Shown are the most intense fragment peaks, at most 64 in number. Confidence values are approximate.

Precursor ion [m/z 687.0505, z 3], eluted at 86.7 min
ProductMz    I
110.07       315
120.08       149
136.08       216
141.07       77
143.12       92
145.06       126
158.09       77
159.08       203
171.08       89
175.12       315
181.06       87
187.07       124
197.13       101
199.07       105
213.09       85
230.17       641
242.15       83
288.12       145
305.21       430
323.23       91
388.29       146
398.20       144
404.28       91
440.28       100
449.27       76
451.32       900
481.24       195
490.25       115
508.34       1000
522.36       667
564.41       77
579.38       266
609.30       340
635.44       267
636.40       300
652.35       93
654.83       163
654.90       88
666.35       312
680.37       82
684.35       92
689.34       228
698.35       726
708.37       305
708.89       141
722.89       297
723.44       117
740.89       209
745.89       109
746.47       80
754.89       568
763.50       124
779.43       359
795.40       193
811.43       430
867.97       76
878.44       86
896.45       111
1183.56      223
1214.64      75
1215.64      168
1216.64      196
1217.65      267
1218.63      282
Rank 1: [TMTpro]-GSC[Carbamidomethyl]VSTTEGIQLAK[TMTpro] (99%)
Mods: a TMTpro tag on the N-terminus, carbamidomethylation on C3 and a TMTpro tag on K14; Theoretical neutral mass: 2058.1276 Da; Explained intensity: 28%; Bonds covered: 10 of 13; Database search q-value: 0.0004; Source protein: Rho-related BTB domain-containing protein 3 (RHOBTB3, O94955); Protein positions: 153-166; Observed mass: 2058.130 Da; Order not fixed by the main ion series: G1-S2, T7-G9
What each peak is: internal TEG at 288.12 | cleaved tag at 305.21 | b(2) at 449.27 | y(1) at 451.32 | y(2) at 522.36 | b(3) at 609.30 | y(3) at 635.44 | a(4) at 680.37 | b(4) at 708.37 | y(4)-NH3 at 746.47 | y(4) at 763.50 | b(5) at 795.40 | b(6)-H2O at 878.44 | b(6) at 896.45 | b(9) at 1183.56

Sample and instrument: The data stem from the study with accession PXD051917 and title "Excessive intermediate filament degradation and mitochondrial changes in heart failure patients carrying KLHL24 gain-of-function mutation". Taxonomy: Homo sapiens. Digestion protease: trypsin. For these measurements the instrument was Orbitrap Exploris 480 and fragmentation was done by HCD.